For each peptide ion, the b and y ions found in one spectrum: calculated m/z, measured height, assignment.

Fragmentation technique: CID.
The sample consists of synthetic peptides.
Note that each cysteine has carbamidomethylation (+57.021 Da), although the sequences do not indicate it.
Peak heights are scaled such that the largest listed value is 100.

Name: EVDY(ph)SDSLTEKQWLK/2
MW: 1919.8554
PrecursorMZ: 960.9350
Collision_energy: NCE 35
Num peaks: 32
344.145 1 b3
446.276 24 y3
466.764 1 y7²⁺
523.306 1 y8²⁺
566.822 9 y9²⁺
574.335 24 y4
587.175 5 b4
624.335 6 y10²⁺
667.851 12 y11²⁺
674.207 4 b5
702.430 49 y5
738.301 15 b12²⁺
789.234 76 b6
831.472 38 y6
846.879 71 y13²⁺
876.266 17 b7
887.882 31 b14²⁺
896.414 53 y14²⁺
932.520 100 y7
989.350 9 b8
1045.604 22 y8
1090.398 3 b9
1132.636 75 y9
1219.440 6 b10
1247.663 13 y10
1334.695 17 y11
1347.535 7 b11
1475.594 8 b12
1577.725 2 y12
1661.673 4 b13
1692.752 1 y13
1774.757 11 b14

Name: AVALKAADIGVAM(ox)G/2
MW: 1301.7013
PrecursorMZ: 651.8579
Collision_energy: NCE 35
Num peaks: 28
223.075 11 y2
242.150 3 b3
294.112 26 y3
355.234 5 b4
393.180 4 y4
450.202 62 y5
455.771 2 b10²⁺
483.329 3 b5
505.306 3 b11²⁺
531.287 4 y11²⁺
540.824 16 b12²⁺
554.366 5 b6
563.286 28 y6
566.805 11 y12²⁺
614.342 42 b13²⁺
616.339 1 y13²⁺
625.403 40 b7
678.313 30 y7
740.430 32 b8
749.350 5 y8
820.387 12 y9
853.514 100 b9
910.536 9 b10
948.482 7 y10
1009.604 48 b11
1061.566 3 y11
1080.641 30 b12
1132.603 3 y12

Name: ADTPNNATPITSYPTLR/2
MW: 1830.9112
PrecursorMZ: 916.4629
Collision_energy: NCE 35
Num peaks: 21
486.303 26 y4
499.215 1 b5
613.258 2 b6
649.367 14 y5
667.359 11 y12²⁺
684.295 9 b7
736.399 12 y6
772.907 62 y14²⁺
785.342 26 b8
823.431 23 y15²⁺
837.446 19 y7
950.531 1 y8
995.479 7 b10
1047.583 100 y9
1096.527 4 b11
1148.631 43 y10
1183.559 5 b12
1219.668 8 y11
1333.711 3 y12
1346.622 11 b13
1657.807 3 b16

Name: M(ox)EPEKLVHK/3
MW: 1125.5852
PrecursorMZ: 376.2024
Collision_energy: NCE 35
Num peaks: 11
147.113 3 y1
248.666 17 y4²⁺
277.085 14 b2
312.713 10 y5²⁺
383.240 7 y3
425.761 100 y7²⁺
490.282 7 y8²⁺
490.747 14 b8²⁺
496.324 7 y4
503.181 7 b4
631.276 3 b5

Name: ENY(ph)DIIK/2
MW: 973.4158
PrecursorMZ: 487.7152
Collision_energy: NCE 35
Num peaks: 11
147.113 62 y1
244.093 15 b2
244.658 10 y4²⁺
260.197 100 y2
373.281 51 y3
423.194 16 y6²⁺
602.149 6 b4
715.233 7 b5
731.338 73 y5
828.318 13 b6
845.380 5 y6

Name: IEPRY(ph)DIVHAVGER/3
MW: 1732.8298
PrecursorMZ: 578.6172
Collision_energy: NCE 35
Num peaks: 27
175.119 3 y1
243.134 4 b2
334.677 41 y6²⁺
361.183 8 y3
384.212 5 y7²⁺
427.676 2 b6²⁺
440.754 17 y8²⁺
460.251 25 y4
484.218 4 b7²⁺
496.288 2 b4
498.267 100 y9²⁺
531.289 46 y5
533.752 4 b8²⁺
602.282 20 b9²⁺
619.782 1 y10²⁺
637.800 14 b10²⁺
668.347 25 y6
687.334 8 b11²⁺
697.832 7 y11²⁺
715.845 3 b12²⁺
746.359 26 y12²⁺
767.416 4 y7
780.366 9 b13²⁺
810.880 1 y13²⁺
854.344 16 b6
967.428 8 b7
1066.497 22 b8

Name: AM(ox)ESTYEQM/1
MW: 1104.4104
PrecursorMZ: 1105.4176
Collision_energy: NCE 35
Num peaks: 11
348.122 3 b3
435.154 5 b4
536.202 4 b5
570.223 8 y4
671.271 12 y5
699.265 30 b6
758.303 10 y6
828.308 46 b7
887.345 15 y7
956.367 100 b8
1034.380 2 y8

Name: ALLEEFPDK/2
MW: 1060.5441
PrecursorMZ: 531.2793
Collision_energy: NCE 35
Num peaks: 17
185.128 30 b2
253.634 8 y4²⁺
262.140 3 y2
298.213 17 b3
359.193 22 y3
382.677 1 y6²⁺
427.255 15 b4
439.219 95 y7²⁺
495.761 14 y8²⁺
506.261 32 y4
556.298 16 b5
635.304 34 y5
703.366 17 b6
764.346 63 y6
800.419 11 b7
877.430 100 y7
915.446 4 b8

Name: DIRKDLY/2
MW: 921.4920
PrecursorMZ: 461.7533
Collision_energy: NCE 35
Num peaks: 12
182.081 7 y1
229.118 2 b2
295.165 5 y2
314.674 4 b5²⁺
347.698 3 y5²⁺
371.216 21 b6²⁺
385.219 1 b3
404.240 100 y6²⁺
513.314 11 b4
628.341 11 b5
694.388 3 y5
741.425 8 b6

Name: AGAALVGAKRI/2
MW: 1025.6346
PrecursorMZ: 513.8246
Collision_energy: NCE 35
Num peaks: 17
200.103 35 b3
271.140 92 b4
322.216 4 y6²⁺
370.227 46 b9²⁺
378.758 77 y7²⁺
384.224 12 b5
414.277 85 y8²⁺
416.298 8 y3
448.277 73 b10²⁺
449.795 62 y9²⁺
478.306 50 y10²⁺
483.293 15 b6
487.335 8 y4
544.357 15 y5
643.425 15 y6
756.509 100 y7
827.546 15 y8

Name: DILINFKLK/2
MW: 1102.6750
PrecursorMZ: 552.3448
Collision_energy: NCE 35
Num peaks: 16
229.118 18 b2
260.197 7 y2
325.205 2 y5²⁺
342.202 40 b3
422.750 3 b7²⁺
438.289 24 y7²⁺
455.286 34 b4
479.292 3 b8²⁺
494.831 23 y8²⁺
535.360 16 y4
649.403 100 y5
716.398 2 b6
762.487 49 y6
844.493 8 b7
875.571 35 y7
957.577 11 b8

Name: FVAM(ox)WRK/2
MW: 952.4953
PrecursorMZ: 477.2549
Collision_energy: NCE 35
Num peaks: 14
147.113 5 y1
247.144 25 b2
303.214 4 y2
318.181 12 b3
354.187 63 y5²⁺
403.721 24 y6²⁺
404.202 31 b6²⁺
465.217 12 b4
489.293 13 y3
636.329 18 y4
651.296 6 b5
707.366 100 y5
806.434 12 y6
807.397 18 b6

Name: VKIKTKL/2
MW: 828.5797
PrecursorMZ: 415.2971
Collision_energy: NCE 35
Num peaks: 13
132.102 5 y1
228.171 22 b2
260.197 3 y2
341.255 14 b3
349.750 58 b6²⁺
361.245 9 y3
365.763 39 y6²⁺
469.350 4 b4
489.340 19 y4
570.397 3 b5
602.424 100 y5
698.492 8 b6
730.519 4 y6